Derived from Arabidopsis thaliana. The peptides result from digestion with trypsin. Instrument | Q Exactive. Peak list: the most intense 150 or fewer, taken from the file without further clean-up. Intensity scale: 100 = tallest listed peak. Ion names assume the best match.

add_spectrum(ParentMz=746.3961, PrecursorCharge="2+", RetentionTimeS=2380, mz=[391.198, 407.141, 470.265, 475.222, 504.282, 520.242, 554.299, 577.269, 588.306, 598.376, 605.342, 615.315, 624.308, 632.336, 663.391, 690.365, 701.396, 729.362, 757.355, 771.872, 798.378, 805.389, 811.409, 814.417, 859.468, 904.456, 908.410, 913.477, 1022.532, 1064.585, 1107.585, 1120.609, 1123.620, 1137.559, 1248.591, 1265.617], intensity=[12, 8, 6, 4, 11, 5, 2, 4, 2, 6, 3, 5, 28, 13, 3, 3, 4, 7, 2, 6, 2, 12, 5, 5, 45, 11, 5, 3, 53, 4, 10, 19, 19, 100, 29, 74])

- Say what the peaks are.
  391.198 [y3] | 504.282 [y4] | 632.336 [y5] | 859.468 [y7] | 1022.532 [y8] | 1137.559 [y9] | 1265.617 [y10] | 470.265 [b4] | 729.362 [y6-17] | 1248.591 [y10-17] | 624.308 [y10-18^2+] | 615.315 [b5-18] | 520.242 [int(LQDY)]

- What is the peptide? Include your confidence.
  LLQDYINQLESR
Chance of being right: 99%

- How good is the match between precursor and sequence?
  Against the calculated m/z of 746.3937, the error is +3.2 ppm.

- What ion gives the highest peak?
  That's y9 at m/z 1137.559, in other words the last 9 residues (DYINQLESR), charge 1+.

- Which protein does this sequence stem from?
  Uncharacterized protein At4g24090 (At4g24090, Q84W50), residues 115 to 126; it is shared, with other genes numbering 1.

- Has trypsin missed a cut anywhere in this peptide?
  No site was missed.